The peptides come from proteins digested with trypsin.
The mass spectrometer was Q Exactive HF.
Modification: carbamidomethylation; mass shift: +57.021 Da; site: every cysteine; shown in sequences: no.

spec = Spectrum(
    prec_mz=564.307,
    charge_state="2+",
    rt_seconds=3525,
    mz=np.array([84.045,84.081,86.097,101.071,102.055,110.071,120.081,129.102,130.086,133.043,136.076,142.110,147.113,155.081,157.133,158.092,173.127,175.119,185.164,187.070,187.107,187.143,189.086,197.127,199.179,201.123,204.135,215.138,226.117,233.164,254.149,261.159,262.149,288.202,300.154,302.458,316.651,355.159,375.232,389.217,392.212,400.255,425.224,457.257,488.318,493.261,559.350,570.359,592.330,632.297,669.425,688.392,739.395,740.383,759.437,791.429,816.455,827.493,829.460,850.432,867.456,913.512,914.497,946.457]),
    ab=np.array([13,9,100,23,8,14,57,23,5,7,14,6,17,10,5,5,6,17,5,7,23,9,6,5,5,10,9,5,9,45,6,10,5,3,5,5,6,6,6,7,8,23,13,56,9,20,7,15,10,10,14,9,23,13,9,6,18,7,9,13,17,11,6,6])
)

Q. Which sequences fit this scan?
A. DVPGAEALISR
P(correct): 0.99

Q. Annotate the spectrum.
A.
- 175.12: y1
- 262.15: y2
- 375.23: y3
- 488.32: y4
- 559.35: y5
- 688.39: y6
- 759.44: y7
- 816.46: y8
- 913.51: y9
- 457.26: y9^2
- 158.09: y1-NH3
- 187.11: a2
- 226.12: int(PGA)
- 254.15: int(VPG)
- 355.16: int(PGAE)
- 84.05: immonium E-H2O
- 86.10: immonium L/I
- 102.06: immonium E

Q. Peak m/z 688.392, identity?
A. m/z 688.392 is assigned as y6, that is, the last 6 residues (EALISR), charge 1+.

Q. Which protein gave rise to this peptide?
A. Karst (A0A7M7Q6I3), residues 3543 to 3553; number of other genes with the same peptide: 2.